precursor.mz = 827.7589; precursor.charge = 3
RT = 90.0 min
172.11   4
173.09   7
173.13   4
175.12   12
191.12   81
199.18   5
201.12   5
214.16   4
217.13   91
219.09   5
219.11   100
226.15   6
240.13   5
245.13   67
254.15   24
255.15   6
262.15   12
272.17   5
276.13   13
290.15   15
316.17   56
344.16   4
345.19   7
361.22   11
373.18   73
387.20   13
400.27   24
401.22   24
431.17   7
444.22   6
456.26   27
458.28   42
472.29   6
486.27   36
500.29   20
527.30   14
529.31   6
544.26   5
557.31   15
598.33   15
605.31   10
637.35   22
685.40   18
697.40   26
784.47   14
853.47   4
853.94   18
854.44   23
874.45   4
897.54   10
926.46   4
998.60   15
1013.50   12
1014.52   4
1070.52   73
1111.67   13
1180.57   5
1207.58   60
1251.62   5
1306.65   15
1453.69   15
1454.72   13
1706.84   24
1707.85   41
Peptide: AFAPFAGIPGVFVHGSNDVAAPSPR, 99%
PTMs: none
Elemental formula: C115H169N31O31
Calculated monoisotopic mass: 2480.2601 Da
Precursor error: -2.1 ppm
Explained intensity: 78%
Bonds covered: 16 of 24
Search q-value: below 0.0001
Matched peaks:
y1+: 175.12
y2+: 272.17
y4+: 456.26
y5+: 527.30
y6+: 598.33
y7+: 697.40
y9+: 926.46
y10+: 1013.50
y11+: 1070.52
y12+: 1207.58
y13+: 1306.65
y17+: 1706.84
y17++: 853.94
b2+: 219.11
b3+: 290.15
b4+: 387.20
b6+: 605.31
y2-NH3+: 255.15
a2+: 191.12
a3+: 262.15
internal PF-CO: 217.13
internal AAP: 240.13
internal PF: 245.13
internal PGV: 254.15
internal FAG: 276.13
internal FAP: 316.17
internal PFAG: 373.18
internal PGVF: 401.22
internal PFAGI: 486.27
internal PGVFV: 500.29
internal PGVFVH: 637.35
y17++ 13C: 854.44
y17+ 13C: 1707.85

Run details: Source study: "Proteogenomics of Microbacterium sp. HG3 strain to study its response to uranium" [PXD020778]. organism=Microbacterium sp. Recorded for this sample: strain: HG3. Protease for the digest: trypsin. Tandem mass spectra were obtained on Q Exactive HF.